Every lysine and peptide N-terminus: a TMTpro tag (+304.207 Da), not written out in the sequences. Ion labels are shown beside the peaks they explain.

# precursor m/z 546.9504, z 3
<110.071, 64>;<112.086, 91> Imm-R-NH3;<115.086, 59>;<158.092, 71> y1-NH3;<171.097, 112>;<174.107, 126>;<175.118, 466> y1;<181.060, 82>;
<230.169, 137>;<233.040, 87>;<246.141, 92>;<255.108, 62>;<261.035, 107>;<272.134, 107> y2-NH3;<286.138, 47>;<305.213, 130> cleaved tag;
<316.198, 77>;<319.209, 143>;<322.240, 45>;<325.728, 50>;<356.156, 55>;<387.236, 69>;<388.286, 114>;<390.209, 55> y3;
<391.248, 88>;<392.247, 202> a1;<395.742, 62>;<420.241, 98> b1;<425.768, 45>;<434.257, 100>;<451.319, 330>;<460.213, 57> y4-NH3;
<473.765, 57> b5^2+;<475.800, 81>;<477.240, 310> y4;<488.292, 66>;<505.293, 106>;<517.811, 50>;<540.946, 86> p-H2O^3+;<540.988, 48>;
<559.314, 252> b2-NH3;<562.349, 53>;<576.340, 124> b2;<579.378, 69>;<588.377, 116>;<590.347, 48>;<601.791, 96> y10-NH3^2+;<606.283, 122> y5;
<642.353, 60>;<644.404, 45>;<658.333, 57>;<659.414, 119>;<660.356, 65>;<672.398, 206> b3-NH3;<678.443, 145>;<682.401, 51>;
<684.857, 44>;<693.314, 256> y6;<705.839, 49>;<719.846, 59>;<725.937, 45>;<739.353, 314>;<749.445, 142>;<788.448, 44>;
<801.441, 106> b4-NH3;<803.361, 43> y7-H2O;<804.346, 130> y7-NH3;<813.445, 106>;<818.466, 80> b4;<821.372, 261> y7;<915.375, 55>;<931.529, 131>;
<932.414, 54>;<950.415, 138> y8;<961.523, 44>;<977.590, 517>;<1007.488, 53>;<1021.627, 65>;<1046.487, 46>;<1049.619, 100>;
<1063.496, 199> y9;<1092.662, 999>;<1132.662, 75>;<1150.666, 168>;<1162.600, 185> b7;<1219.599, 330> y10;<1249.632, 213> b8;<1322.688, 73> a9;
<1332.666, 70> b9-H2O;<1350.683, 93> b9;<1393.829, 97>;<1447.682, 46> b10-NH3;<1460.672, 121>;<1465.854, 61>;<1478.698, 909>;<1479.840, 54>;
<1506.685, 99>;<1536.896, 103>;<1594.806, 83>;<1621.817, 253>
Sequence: DRLEQSESTNR [almost certain, 99%]
PTMs: only the fixed ones
Calculated mass: 1637.8294 Da
Mass error: +0.0 ppm
Species: Mus musculus

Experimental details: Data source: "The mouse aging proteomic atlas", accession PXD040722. Sample: Mus musculus. Experimental condition: strain: C57BL/6J; genotype: wild type; mixed in run: ages 6, 15, 24 and 30 months. Proteolysis was carried out with trypsin. Measured on Orbitrap Fusion Lumos.